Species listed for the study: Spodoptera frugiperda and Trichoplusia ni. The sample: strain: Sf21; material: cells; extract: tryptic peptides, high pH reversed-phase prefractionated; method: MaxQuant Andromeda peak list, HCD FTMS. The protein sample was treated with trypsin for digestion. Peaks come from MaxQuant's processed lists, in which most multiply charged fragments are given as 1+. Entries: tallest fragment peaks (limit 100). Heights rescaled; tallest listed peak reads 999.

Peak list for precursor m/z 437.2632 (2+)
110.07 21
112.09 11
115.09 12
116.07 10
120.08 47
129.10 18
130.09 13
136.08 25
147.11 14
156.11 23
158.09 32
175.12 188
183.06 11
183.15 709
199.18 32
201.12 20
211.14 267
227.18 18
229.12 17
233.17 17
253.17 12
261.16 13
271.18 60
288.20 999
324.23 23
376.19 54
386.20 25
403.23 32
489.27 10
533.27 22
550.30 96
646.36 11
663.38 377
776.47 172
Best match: PIIFDIR
Posterior probability: 0.99
Mods: none
Theoretical neutral mass: 872.5120 Da
Cleavages seen: 6 of 6
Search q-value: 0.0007
Neutral mass: 872.512 Da
What each peak is: 175.12 [y1]; 288.20 [y2]; 403.23 [y3]; 550.30 [y4]; 663.38 [y5]; 776.47 [y6]; 211.14 [b2]; 324.23 [b3]; 158.09 [y1-17]; 271.18 [y2-17]; 386.20 [y3-17]; 533.27 [y4-17]; 646.36 [y5-17]; 183.15 [a2]; 199.18 [internal-II-28]; 201.12 [internal-DI-28]; 227.18 [internal-II]; 229.12 [internal-DI]; 233.17 [internal-IF-28]; 261.16 [internal-IF]; 376.19 [internal-IFD]; 489.27 [internal-IIFD]; 112.09 [immonium R-17]; 120.08 [immonium F]